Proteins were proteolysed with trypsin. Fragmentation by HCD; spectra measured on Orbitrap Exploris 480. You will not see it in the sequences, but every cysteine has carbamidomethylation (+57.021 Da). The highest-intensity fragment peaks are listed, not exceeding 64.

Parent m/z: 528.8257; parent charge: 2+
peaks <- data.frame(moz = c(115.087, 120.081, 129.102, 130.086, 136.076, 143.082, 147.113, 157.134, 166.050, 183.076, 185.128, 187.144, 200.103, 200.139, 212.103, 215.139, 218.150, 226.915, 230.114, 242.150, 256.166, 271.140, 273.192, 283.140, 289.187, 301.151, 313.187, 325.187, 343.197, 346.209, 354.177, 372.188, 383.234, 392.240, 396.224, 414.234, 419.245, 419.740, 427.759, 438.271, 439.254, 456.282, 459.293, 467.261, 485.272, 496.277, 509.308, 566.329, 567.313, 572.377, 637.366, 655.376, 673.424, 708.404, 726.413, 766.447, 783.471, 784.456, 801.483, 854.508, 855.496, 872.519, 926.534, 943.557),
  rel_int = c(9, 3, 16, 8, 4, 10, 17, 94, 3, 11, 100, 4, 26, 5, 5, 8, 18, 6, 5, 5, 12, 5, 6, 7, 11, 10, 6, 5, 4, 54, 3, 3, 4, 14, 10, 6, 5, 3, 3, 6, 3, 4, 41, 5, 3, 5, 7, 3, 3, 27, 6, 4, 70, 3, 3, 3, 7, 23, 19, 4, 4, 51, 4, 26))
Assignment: IAAQTLLGAAK (99%)
Modified residues: none
Error: +2.8 ppm
Share of listed intensity explained: 88%
Bonds covered: 10 of 10
Neutral mass: 1055.637 Da
Order not shown by the fragments: none
Explained peaks: int(AA-CO) = 115.087, y1-H2O = 129.102, y1-NH3 = 130.086, int(AA) = 143.082, y1 = 147.113, a2 = 157.134, b2 = 185.128, int(TL-CO) = 187.144, int(AQ) = 200.103, y2-H2O = 200.139, int(QT-H2O) = 212.103, int(TL) = 215.139, y2 = 218.150, int(QT) = 230.114, int(LGA) = 242.150, b3 = 256.166, int(AAQ) = 271.140, int(AQT-H2O) = 283.140, y3 = 289.187, int(AQT) = 301.151, int(LGAA) = 313.187, int(QTL-H2O) = 325.187, int(QTL) = 343.197, y4 = 346.209, int(AAQT) = 372.188, y8-H2O²⁺ = 392.240, int(AQTL) = 414.234, y9-H2O²⁺ = 427.759, int(QTLL) = 456.282, y5 = 459.293, b5-H2O = 467.261, b5 = 485.272, y6 = 572.377, y7 = 673.424, y8-H2O = 783.471, y8-NH3 = 784.456, y8 = 801.483, y9-H2O = 854.508, y9-NH3 = 855.496, y9 = 872.519, y10-NH3 = 926.534, y10 = 943.557